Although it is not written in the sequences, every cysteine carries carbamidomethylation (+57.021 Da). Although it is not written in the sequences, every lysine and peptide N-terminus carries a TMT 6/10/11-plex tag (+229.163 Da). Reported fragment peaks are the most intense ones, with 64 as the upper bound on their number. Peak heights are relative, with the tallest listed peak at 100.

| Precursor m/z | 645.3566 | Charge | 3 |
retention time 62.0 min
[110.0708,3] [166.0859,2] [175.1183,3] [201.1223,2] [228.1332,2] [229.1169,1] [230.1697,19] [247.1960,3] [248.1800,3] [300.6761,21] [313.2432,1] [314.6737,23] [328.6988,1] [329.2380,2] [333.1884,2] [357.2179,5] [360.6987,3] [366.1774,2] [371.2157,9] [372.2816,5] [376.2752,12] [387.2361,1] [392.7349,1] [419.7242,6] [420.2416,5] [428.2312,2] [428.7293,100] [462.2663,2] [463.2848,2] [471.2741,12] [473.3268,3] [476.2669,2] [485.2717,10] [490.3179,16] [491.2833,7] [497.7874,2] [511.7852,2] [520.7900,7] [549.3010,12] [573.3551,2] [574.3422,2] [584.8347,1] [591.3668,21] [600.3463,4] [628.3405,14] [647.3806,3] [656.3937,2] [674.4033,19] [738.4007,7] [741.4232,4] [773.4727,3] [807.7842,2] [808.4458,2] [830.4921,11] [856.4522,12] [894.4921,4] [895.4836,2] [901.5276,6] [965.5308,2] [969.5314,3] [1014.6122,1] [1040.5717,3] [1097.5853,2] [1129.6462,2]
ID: W[Trp->Kynurenin]AHLDIAGVM[Oxidation]TNK, very likely, 90%
Chemical formula: C80[13C]8H142N20[15N]2O24S; Theoretical neutral mass: 1933.0497 Da; Precursor mass error: -0.9 ppm; Intensity explained: 81%; Bonds covered: 12 of 12; Order not fixed by the main ion series: none
Matched peaks:
110.0708 → imm H
201.1223 → int LD-CO
228.1332 → int AGV
229.1169 → int LD
230.1697 → intact tag
314.6737 → b3²⁺
360.6987 → y4-H2O²⁺
366.1774 → int HLD
371.2157 → b4²⁺
376.2752 → y1
419.7242 → b5-H2O²⁺
420.2416 → b1
428.7293 → b5²⁺
463.2848 → a2
476.2669 → b6-H2O²⁺
485.2717 → b6²⁺
490.3179 → y2
491.2833 → b2
511.7852 → b7-H2O²⁺
520.7900 → b7²⁺
549.3010 → b8²⁺
573.3551 → y3-H2O
574.3422 → y3-NH3
591.3668 → y3
600.3463 → a3
628.3405 → b3
674.4033 → y4-CH4SO
738.4007 → y4
741.4232 → b4
773.4727 → y5-CH4SO
830.4921 → y6-CH4SO
856.4522 → b5
894.4921 → y6
901.5276 → y7-CH4SO
965.5308 → y7
969.5314 → b6
1014.6122 → y8-CH4SO
1040.5717 → b7
1097.5853 → b8
1129.6462 → y9-CH4SO

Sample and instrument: Species in the dataset: Homo sapiens and Mus musculus. Digested with trypsin. Dissociation method: HCD.